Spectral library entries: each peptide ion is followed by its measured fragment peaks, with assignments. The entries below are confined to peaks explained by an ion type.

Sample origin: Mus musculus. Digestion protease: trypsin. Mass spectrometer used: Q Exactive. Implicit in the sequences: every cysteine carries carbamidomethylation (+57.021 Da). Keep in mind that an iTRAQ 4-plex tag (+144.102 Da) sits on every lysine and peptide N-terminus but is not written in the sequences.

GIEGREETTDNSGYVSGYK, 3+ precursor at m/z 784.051
136.0760: 72.2 [imm Y]
145.1090: 32.5 [whole tag]
174.1350: 13.8 [a1]
202.0820: 8.1 [internal-NS]
202.1300: 24.9 [b1]
287.2200: 11.9 [a2]
291.2150: 87.1 [y1]
315.2150: 13.5 [b2]
329.1930: 5.6 [b5^2]
444.2600: 15.5 [b3]
454.2780: 34.2 [y2]
458.2370: 8.0 [b7^2]
501.2790: 7.0 [b4]
508.7590: 7.3 [b8^2]
511.2990: 46.4 [y3]
559.2850: 6.5 [b9^2]
580.3200: 6.7 [y4-H2O]
598.3310: 100.0 [y4]
607.7920: 9.9 [b10-H2O^2]
616.7970: 55.7 [b10^2]
640.3520: 8.7 [b5-NH3]
664.8140: 5.4 [b11-H2O^2]
673.8190: 28.2 [b11^2]
697.3990: 30.4 [y5]
708.3270: 11.0 [b12-H2O^2]
717.3370: 10.2 [b12^2]
736.8390: 6.7 [b13-H2O^2]
737.3330: 11.1 [b13-NH3^2]
745.8450: 20.9 [b13^2]
769.3950: 8.1 [b6-NH3]
827.3750: 5.4 [b14^2]
860.4640: 7.1 [y6]
898.4410: 7.4 [b7-NH3]
915.4670: 8.9 [b7]
917.4870: 11.7 [y7]
1232.5880: 19.5 [b10]
1490.6880: 7.3 [b13]
Confidence in the match: confident, 99%

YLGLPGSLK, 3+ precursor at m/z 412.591
127.0870: 6.2 [internal-PG-CO]
136.0760: 18.8 [imm Y]
145.1080: 40.4 [whole tag]
155.0810: 13.5 [internal-PG]
224.1020: 4.2 [internal-PGS-H2O]
242.1130: 6.6 [internal-PGS]
280.1780: 9.5 [a1]
291.2150: 100.0 [y1]
308.1730: 25.7 [b1]
314.2010: 4.5 [y5-H2O^2]
323.2070: 6.6 [y5^2]
404.2990: 39.0 [y2]
421.2570: 10.8 [b2]
473.3210: 4.4 [y3-H2O]
478.2780: 77.1 [b3]
491.3310: 21.0 [y3]
530.3420: 18.7 [y4-H2O]
548.3520: 53.5 [y4]
563.3680: 14.6 [a4]
591.3630: 16.3 [b4]
645.4080: 6.0 [y5]
Confidence in the match: confident, 99%

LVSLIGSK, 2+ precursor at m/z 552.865
145.1080: 51.7 [whole tag]
173.1280: 2.5 [internal-SL-CO]
201.1230: 3.2 [internal-SL]
230.1980: 19.0 [a1]
258.1930: 47.0 [b1]
282.1810: 7.4 [internal-VSL-H2O]
291.2150: 43.2 [y1]
300.1910: 5.6 [internal-VSL]
329.2660: 4.2 [a2]
357.2610: 17.4 [b2]
360.2360: 2.7 [y2-H2O]
378.2470: 29.8 [y2]
413.2750: 1.9 [internal-VSLI]
416.2990: 3.4 [a3]
417.2580: 4.7 [y3-H2O]
426.2830: 31.4 [b3-H2O]
435.2680: 100.0 [y3]
444.2940: 30.8 [b3]
529.3830: 8.5 [a4]
530.3410: 3.4 [y4-H2O]
539.3670: 27.4 [b4-H2O]
543.8600: 3.5 [parent-H2O^2]
548.3520: 68.6 [y4]
557.3780: 15.4 [b4]
661.4370: 24.1 [y5]
670.4640: 5.4 [b5]
727.4830: 2.4 [b6]
730.4570: 5.8 [y6-H2O]
748.4680: 64.9 [y6]
829.5300: 4.0 [y7-H2O]
847.5380: 39.6 [y7]
Confidence in the match: confident, 99%

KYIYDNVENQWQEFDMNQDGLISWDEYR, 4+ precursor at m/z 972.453
101.0710: 6.9 [imm Q]
120.0810: 32.5 [imm F]
136.0760: 27.7 [imm Y]
145.1090: 17.4 [whole tag]
158.0920: 11.6 [y1-NH3]
159.0920: 57.0 [imm W]
175.1190: 37.2 [y1]
201.1230: 6.3 [internal-IS]
226.0820: 16.5 [internal-EN-H2O]
227.0660: 6.7 [internal-DE-H2O]
243.1090: 15.0 [internal-NQ]
244.0920: 7.6 [internal-EN]
245.0770: 11.8 [internal-DE]
246.1240: 7.1 [internal-SW-CO]
258.1080: 9.9 [internal-QE]
263.1020: 10.6 [internal-FD]
274.1180: 10.8 [internal-SW]
315.1450: 8.9 [internal-QW]
321.1560: 12.9 [y2-NH3]
338.1820: 46.3 [y2]
347.2300: 8.0 [b3^2]
389.1450: 11.7 [internal-SWD]
417.3060: 7.4 [b1]
449.2150: 6.0 [y3-H2O]
467.2250: 38.7 [y3]
486.2760: 35.5 [b5^2]
518.1870: 6.2 [internal-SWDE]
543.2970: 59.9 [b6^2]
580.3710: 14.5 [b2]
582.2520: 22.3 [y4]
592.8310: 24.5 [b7^2]
657.3540: 25.4 [b8^2]
665.4570: 8.9 [a3]
693.4560: 20.6 [b3]
714.3750: 18.7 [b9^2]
768.3310: 24.8 [y5]
769.8910: 14.5 [b10-NH3^2]
778.4040: 25.0 [b10^2]
855.3620: 100.0 [y6]
856.5150: 12.7 [b4]
871.4410: 6.9 [b11^2]
968.4470: 53.2 [y7]
1081.5300: 6.1 [y8]
1085.5880: 35.2 [b6]
1138.5510: 30.2 [y9]
1184.6580: 13.7 [b7]
1253.5760: 18.0 [y10]
1313.7000: 10.8 [b8]
1427.7360: 7.1 [b9]
Confidence in the match: confident, 99%